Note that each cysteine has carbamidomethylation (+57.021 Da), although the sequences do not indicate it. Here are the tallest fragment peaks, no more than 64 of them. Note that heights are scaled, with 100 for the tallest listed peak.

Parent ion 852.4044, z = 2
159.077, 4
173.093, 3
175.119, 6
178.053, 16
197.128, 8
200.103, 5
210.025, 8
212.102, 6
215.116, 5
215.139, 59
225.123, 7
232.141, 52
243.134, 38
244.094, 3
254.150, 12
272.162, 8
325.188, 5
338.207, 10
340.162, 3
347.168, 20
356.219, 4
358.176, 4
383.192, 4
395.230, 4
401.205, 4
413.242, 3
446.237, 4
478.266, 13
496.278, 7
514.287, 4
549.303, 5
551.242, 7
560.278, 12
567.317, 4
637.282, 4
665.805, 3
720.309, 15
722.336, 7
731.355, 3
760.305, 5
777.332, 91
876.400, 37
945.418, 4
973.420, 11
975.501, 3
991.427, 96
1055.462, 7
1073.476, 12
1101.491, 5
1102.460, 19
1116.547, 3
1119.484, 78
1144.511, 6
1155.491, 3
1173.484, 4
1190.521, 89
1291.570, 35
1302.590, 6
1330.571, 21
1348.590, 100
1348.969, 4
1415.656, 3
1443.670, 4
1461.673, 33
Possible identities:
#1 EILGTAQS[+27.9949]VGCNVDGR - 0.90
Chemical formula: C68H114N22O27S | Mass error: -0.1 ppm | Bond coverage: 14 of 15 | Protein match: Large ribosomal subunit protein uL11 (Rpl12, P35979) | Species: Mus musculus | Measured neutral mass: 1702.794 Da | Order taken from the database: E1-I2
Matched peaks: 159.077 = int. GT; 173.093 = int. TA; 175.119 = y1; 200.103 = int. AQ; 215.116 = y2-NH3; 215.139 = a2; 225.123 = b2-H2O; 232.141 = y2; 243.134 = b2; 244.094 = int. QS[+27.9949]; 254.150 = int. LGT-H2O; 272.162 = int. LGT; 338.207 = b3-H2O; 347.168 = y3; 356.219 = b3; 395.230 = b4-H2O; 413.242 = b4; 446.237 = y4; 496.278 = b5-H2O; 514.287 = b5; 551.242 = y10-H2O^2; 560.278 = y5; 567.317 = b6-H2O; 637.282 = y12-H2O^2; 720.309 = y6; 722.336 = y14-H2O^2; 760.305 = y7-NH3; 777.332 = y7; 876.400 = y8; 973.420 = y9-H2O; 991.427 = y9; 1102.460 = y10-NH3; 1119.484 = y10; 1190.521 = y11; 1291.570 = y12; 1330.571 = y13-H2O; 1348.590 = y13; 1443.670 = y14-H2O; 1461.673 = y14

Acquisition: The sample originates from Mus musculus. Experimental condition: strain: EGFP-SSC cell line; material: spermatogonial stem cell lysate; treatment: H3K9me2 peptide bait; time: 48 h differentiation co-culture; extract: biotin-streptavidin peptide pull-down, on-bead digest. The digest was prepared with trypsin. Mass spectrometer used: Orbitrap Fusion Lumos. Fragment m/z values are singly charged equivalents where a charge could be assigned, and as recorded otherwise.